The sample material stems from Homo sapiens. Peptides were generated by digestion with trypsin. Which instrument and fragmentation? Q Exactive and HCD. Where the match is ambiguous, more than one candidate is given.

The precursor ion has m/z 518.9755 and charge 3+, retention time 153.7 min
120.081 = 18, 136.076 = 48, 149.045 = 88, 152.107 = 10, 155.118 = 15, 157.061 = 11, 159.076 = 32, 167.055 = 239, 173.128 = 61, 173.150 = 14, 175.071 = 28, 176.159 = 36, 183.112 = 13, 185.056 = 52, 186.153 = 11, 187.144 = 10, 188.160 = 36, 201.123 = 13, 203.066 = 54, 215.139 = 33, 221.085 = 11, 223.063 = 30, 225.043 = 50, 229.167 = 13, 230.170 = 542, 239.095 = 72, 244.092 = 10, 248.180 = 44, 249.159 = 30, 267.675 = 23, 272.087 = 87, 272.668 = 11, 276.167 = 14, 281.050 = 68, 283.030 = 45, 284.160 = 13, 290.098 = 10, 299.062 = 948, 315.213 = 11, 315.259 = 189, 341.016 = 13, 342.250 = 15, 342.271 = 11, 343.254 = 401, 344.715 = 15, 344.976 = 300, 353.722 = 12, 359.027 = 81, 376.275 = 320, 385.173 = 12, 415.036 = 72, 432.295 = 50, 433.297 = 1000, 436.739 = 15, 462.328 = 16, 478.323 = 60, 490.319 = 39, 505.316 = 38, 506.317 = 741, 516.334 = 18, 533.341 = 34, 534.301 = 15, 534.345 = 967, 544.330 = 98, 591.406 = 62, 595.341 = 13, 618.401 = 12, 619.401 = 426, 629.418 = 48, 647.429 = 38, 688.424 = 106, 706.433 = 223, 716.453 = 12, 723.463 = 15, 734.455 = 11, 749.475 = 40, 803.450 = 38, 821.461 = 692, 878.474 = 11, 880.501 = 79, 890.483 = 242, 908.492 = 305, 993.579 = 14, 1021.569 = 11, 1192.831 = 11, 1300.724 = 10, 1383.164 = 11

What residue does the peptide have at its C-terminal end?
K, lysine.

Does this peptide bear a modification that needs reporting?
Yes. Reportable: a TMT 6/10/11-plex tag on the N-terminus and a TMT 6/10/11-plex tag on K10.

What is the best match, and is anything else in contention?
(+229.16)-IYLSDSLTGK(+229.16), probability 0.99

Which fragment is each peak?
136.08 -> Imm-Y, 159.08 -> int. TG, 173.13 -> int. LS-CO, 175.07 -> int. SD-CO, 183.11 -> int. LS-H2O, 185.06 -> int. SD-H2O, 187.14 -> int. LT-CO, 201.12 -> int. LS, 203.07 -> int. SD, 215.14 -> int. LT, 230.17 -> tag ion, 267.68 -> y3++, 272.09 -> int. SDS-H2O, 290.10 -> int. SDS, 315.21 -> y4-H2O++, 315.26 -> a1, 343.25 -> b1, 376.28 -> y1, 433.30 -> y2, 478.32 -> a2, 506.32 -> b2, 516.33 -> y3-H2O, 534.35 -> y3, 591.41 -> a3, 619.40 -> b3, 629.42 -> y4-H2O, 647.43 -> y4, 688.42 -> b4-H2O, 706.43 -> b4, 716.45 -> y5-H2O, 734.46 -> y5, 803.45 -> b5-H2O, 821.46 -> b5, 880.50 -> a6, 890.48 -> b6-H2O, 908.49 -> b6, 993.58 -> a7, 1021.57 -> b7

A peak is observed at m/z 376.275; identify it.
m/z 376.275 is identified as y1, representing the last residue (K), charge 1+.